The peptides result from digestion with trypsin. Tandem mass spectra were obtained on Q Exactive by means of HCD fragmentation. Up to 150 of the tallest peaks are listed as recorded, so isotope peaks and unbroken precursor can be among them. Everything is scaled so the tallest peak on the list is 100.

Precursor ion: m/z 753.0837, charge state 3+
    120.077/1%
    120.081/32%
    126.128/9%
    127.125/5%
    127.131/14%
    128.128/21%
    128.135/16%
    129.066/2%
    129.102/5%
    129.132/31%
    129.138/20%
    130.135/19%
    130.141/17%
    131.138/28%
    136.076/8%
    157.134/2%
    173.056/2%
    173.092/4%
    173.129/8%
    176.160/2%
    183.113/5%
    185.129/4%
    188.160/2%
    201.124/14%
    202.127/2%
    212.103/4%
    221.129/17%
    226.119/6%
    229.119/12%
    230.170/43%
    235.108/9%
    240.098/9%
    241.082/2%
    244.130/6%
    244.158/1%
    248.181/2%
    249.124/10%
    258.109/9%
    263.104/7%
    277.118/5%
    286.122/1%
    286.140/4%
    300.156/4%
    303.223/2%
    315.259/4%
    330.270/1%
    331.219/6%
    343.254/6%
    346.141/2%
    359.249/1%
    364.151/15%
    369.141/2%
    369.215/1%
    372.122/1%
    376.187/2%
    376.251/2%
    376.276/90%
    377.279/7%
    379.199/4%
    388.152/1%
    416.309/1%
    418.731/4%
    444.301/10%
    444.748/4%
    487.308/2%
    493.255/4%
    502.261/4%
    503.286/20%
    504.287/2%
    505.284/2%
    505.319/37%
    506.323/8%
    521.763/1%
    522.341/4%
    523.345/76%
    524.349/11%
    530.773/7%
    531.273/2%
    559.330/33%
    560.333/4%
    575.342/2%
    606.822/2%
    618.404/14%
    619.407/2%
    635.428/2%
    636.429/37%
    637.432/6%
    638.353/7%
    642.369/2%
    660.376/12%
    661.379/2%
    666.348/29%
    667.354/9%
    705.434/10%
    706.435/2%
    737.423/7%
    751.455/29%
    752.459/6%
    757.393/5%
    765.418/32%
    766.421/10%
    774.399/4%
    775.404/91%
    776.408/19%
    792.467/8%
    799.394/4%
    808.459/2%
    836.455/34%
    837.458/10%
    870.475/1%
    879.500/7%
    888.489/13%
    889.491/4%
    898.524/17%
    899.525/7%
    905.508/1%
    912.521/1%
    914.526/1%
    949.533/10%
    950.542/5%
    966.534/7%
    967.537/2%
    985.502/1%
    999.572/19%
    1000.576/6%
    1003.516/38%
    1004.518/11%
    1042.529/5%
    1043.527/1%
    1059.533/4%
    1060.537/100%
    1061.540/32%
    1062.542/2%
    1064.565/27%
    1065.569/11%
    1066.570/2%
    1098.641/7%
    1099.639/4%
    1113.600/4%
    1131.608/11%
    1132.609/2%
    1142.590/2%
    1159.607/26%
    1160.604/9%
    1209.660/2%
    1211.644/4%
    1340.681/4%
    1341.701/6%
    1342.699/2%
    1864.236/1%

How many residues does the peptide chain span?
It has 16 residues.

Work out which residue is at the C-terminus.
Lysine, symbol K.

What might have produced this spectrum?
#1 (tmt)-TLDTDLDGVVTFDLFK(tmt) - firm, 99%

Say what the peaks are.
imm. F at 120.081; tag reporter at 126.128; tag reporter at 127.125; tag reporter at 127.131; tag reporter at 128.128; tag reporter at 128.135; tag reporter at 129.132; tag reporter at 129.138; tag reporter at 130.135; tag reporter at 130.141; tag reporter at 131.138; int(DG) at 173.056; int(VT-CO) at 173.129; int(VT-H2O) at 183.113; int(VT) at 201.124; int(VT) iso1 at 202.127; int(TF-CO) at 221.129; int(LD) at 229.119; whole tag at 230.170; int(FD-CO) at 235.108; int(TF) at 249.124; int(FD) at 263.104; int(LDG) at 286.140; a(1) at 303.223; b(1) at 331.219; int(TFD-H2O) at 346.141; y(1)-NH3 at 359.249; int(TFD) at 364.151; int(FDL) at 376.187; y(1) at 376.276; y(1) iso1 at 377.279; a(2) at 416.309; b(2) at 444.301; y(2) at 523.345; y(2) iso1 at 524.349; b(3) at 559.330; b(3) iso1 at 560.333; y(3) at 636.429; y(3) iso1 at 637.432; b(4)-H2O at 642.369; b(4) at 660.376; b(4) iso1 at 661.379; y(4) at 751.455; y(4) iso1 at 752.459; b(5)-H2O at 757.393; b(5) at 775.404; b(5) iso1 at 776.408; b(6)-H2O at 870.475; b(6) at 888.489; b(6) iso1 at 889.491; y(5) at 898.524; y(5) iso1 at 899.525; b(7)-H2O at 985.502; y(6) at 999.572; y(6) iso1 at 1000.576; b(7) at 1003.516; b(7) iso1 at 1004.518; b(8)-H2O at 1042.529; b(8)-H2O iso1 at 1043.527; b(8) at 1060.537; b(8) iso1 at 1061.540; b(8) iso2 at 1062.542; y(7) at 1098.641; y(7) iso1 at 1099.639; a(9) at 1131.608; a(9) iso1 at 1132.609; b(9) at 1159.607; b(9) iso1 at 1160.604; b(11)-H2O at 1341.701; b(11)-H2O iso1 at 1342.699

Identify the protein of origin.
Calpain-1 catalytic subunit (CAPN1, P07384), residues 691 to 706.

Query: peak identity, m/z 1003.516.
m/z 1003.516 is due to b(7), that is, the first 7 residues (TLDTDLD), charge 1+.